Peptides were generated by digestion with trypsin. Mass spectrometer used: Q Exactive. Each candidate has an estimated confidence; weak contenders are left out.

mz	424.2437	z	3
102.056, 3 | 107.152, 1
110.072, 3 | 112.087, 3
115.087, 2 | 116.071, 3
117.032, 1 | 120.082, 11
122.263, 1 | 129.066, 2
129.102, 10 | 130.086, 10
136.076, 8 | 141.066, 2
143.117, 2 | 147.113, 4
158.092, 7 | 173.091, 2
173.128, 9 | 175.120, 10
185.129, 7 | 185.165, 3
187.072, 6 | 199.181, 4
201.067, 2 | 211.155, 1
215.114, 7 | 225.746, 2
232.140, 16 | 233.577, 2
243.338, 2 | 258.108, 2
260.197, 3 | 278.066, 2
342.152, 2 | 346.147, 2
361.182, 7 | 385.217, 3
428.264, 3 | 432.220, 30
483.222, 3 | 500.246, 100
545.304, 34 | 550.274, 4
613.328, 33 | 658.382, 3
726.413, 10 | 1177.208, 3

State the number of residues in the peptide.
The peptide has 11 residues.

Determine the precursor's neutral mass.
Neutral mass = 3 × (m/z − 1.00728) = 1269.709 Da.

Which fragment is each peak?
y1+ +R at 175.120 | y2+ +G at 232.140 | y3+ +E at 361.182 | y4+ +A at 432.220 | y5+ +I at 545.304 | y6+ +I at 658.382 | b3+ +RVE at 385.217 | b4+ +D at 500.246 | b5+ +I at 613.328 | b6+ +I at 726.413 | y1-NH3+ at 158.092 | y2-NH3+ at 215.114 | b4-NH3+ at 483.222 | int(IA) at 185.129 | int(EG) at 187.072 | int(AEG) at 258.108 | E immonium at 102.056 | R-NH3 immonium at 112.087

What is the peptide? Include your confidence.
RVEDIIIAEGR
Match confidence: very high, 99%

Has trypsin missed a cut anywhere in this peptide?
n = 1; after R1.